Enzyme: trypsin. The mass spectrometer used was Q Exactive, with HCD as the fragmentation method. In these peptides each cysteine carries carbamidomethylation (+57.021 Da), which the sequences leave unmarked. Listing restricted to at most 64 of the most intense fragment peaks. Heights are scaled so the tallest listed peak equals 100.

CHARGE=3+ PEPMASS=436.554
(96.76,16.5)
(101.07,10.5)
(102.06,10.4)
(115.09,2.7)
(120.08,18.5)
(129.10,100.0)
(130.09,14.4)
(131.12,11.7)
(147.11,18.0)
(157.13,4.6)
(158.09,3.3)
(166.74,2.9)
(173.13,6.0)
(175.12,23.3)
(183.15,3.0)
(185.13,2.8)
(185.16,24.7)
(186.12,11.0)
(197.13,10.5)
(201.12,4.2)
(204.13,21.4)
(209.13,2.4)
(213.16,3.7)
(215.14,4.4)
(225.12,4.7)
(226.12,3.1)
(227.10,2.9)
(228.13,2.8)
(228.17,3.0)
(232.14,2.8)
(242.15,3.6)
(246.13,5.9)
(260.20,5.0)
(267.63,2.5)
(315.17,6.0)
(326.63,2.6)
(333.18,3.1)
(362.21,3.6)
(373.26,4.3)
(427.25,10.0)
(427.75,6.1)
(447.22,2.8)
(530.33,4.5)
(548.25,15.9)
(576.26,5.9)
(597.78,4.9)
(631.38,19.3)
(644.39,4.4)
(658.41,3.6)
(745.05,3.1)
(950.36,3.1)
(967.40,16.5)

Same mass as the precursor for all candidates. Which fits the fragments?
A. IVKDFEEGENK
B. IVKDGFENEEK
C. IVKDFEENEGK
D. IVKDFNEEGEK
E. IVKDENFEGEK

Chosen: C (IVKDFEENEGK). Ion matches (b and y): 7 for A, 5 for B, 9 for C, 6 for D and 6 for E.

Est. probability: 0.99
Fragment annotation:
147.11	y(1)
204.13	y(2)
333.18	y(3)
447.22	y(4)
576.26	y(5)
967.40	y(8)
548.25	y(9)(2+)
597.78	y(10)(2+)
213.16	b(2)
129.10	y(1)-H2O
130.09	y(1)-NH3
186.12	y(2)-H2O
315.17	y(3)-H2O
185.16	a(2)
102.06	immonium E
120.08	immonium F